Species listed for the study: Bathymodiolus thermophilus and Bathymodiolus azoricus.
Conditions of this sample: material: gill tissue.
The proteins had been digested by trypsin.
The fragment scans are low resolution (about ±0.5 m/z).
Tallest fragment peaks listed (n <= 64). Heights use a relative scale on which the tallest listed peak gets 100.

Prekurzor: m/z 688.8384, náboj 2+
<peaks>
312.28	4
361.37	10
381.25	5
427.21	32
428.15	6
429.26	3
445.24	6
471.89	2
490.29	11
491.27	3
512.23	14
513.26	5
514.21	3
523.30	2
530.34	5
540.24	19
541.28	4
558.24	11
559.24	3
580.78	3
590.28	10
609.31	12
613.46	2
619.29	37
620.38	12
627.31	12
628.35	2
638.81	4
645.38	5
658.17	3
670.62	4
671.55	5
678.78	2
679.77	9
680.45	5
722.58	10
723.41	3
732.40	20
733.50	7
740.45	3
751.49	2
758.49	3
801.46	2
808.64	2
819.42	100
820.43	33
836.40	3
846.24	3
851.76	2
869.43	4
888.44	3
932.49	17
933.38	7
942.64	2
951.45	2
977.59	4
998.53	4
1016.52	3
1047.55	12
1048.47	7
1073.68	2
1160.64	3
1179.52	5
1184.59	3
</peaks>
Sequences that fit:
* ESLDISIEEWR [0.99]
Modifications: none; Precursor mass error: +0.2 ppm; Bonds covered: 8 of 10; Order not shown by the fragments: E1-S2, W10-R11
Identified fragments: 312.28 b(3)-H2O, 361.37 y(2), 427.21 b(4)-H2O, 445.24 b(4), 490.29 y(3), 491.27 y(3) 13C, 530.34 a(5), 540.24 b(5)-H2O, 541.28 b(5)-H2O 13C, 558.24 b(5), 559.24 b(5) 13C, 619.29 y(4), 620.38 y(4) 13C, 627.31 b(6)-H2O, 628.35 b(6)-H2O 13C, 645.38 b(6), 679.77 p-H2O^2+, 732.40 y(5), 733.50 y(5) 13C, 740.45 b(7)-H2O, 758.49 b(7), 801.46 y(6)-H2O, 819.42 y(6), 820.43 y(6) 13C, 869.43 b(8)-H2O, 932.49 y(7), 933.38 y(7) 13C, 998.53 b(9)-H2O, 1016.52 b(9), 1047.55 y(8), 1048.47 y(8) 13C, 1160.64 y(9), 1184.59 b(10)-H2O